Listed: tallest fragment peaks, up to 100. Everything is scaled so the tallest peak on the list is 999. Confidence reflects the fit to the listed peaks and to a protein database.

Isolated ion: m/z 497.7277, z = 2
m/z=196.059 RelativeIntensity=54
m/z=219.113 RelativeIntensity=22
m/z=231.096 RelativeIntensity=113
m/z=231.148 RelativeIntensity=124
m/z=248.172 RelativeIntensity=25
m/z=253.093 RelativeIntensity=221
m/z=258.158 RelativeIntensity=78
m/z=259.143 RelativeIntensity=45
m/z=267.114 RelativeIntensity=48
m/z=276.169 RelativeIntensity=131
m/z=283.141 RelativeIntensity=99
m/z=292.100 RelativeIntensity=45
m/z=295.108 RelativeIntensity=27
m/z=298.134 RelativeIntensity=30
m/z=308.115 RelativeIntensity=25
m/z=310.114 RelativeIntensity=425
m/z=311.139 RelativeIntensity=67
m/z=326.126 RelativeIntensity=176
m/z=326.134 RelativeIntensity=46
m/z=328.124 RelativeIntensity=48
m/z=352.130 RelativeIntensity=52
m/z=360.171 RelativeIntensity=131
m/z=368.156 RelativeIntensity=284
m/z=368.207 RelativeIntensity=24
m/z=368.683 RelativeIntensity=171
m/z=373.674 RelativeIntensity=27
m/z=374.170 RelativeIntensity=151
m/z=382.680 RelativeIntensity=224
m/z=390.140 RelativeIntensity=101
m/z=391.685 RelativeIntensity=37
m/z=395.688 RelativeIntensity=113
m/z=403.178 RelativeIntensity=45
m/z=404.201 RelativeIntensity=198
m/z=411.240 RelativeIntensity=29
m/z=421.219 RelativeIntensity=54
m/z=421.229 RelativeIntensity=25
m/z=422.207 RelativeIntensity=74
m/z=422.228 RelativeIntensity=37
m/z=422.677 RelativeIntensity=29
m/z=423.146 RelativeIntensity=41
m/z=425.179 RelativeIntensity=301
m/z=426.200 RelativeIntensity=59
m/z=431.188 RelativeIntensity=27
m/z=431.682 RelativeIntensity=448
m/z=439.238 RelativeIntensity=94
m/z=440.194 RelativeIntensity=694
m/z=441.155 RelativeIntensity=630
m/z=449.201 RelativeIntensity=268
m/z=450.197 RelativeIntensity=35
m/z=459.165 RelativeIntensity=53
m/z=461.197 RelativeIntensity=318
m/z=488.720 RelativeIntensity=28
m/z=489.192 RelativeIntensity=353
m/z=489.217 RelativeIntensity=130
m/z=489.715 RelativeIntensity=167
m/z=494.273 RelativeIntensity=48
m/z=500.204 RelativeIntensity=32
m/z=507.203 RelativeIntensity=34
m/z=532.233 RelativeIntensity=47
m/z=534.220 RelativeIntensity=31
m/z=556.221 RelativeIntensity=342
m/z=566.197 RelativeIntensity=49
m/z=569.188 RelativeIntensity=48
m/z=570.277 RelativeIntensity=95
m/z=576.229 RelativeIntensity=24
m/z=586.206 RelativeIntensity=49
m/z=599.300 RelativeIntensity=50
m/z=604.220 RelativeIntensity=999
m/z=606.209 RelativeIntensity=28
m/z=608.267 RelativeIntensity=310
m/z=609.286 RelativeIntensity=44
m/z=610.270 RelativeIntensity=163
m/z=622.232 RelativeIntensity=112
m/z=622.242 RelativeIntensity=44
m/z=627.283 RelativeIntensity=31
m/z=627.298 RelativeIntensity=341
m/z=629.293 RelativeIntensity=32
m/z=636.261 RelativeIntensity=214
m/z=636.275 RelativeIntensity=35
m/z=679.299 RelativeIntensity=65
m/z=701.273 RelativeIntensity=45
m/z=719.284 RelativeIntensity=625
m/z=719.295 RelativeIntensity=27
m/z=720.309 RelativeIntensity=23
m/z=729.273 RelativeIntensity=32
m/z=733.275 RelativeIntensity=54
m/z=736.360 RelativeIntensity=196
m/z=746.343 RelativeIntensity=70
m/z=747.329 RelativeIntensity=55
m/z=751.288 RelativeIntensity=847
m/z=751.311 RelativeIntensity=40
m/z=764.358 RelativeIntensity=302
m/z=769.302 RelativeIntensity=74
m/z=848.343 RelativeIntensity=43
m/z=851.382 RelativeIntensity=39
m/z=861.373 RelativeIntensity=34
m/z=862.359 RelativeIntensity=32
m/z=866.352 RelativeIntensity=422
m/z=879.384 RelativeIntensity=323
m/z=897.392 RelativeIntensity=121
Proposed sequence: KFYMGHDP (prob. 99%)
Modified residues: none; Formula: C46H63N11O12S; Monoisotopic mass: 993.4378 Da; Mass error: +3.0 ppm; Share of listed intensity explained: 57%; Cleavages seen: 7 of 7; Source protein: NADH dehydrogenase [ubiquinone] 1 alpha subcomplex subunit 6 (Ndufa6, Q9CQZ5); Protein's organism: Mus musculus; Measured neutral mass: 993.441 Da; Order taken from the database: none
Explained peaks: y2 231.096, y3 368.156, y4 425.179, y5 556.221, y6 719.284, y7 866.352, b2 276.169, b3 439.238, b4 570.277, b5 627.298, b6 764.358, b6^2 382.680, b7 879.384, b7^2 440.194, y6-H2O 701.273, y7-H2O 848.343, b2-H2O 258.158, b2-NH3 259.143, b3-H2O 421.219, b3-NH3 422.207, b5-H2O 609.286, b5-NH3 610.270, b6-H2O 746.343, b6-NH3 747.329, b6-H2O^2 373.674, b6-NH3^2 374.170, b7-H2O 861.373, b7-NH3 862.359, b7-H2O^2 431.188, b7-NH3^2 431.682, a2 248.172, a3 411.240, a5 599.300, a6 736.360, p-H2O^2 488.720, p-NH3^2 489.217, internal-HD 253.093, internal-GHD 310.114, internal-FY 311.139, internal-MGH 326.126, internal-MGHD 441.155, internal-YMGH 489.192

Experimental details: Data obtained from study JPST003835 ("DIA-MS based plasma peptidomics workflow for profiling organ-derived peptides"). The sample originates from Mus musculus. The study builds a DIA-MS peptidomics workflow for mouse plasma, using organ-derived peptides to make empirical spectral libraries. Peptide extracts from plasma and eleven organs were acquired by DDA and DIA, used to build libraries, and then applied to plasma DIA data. Sample details: material: kidney; extract: endogenous peptide extract. Protease digestion: not performed. The peptides were measured on timsTOF HT.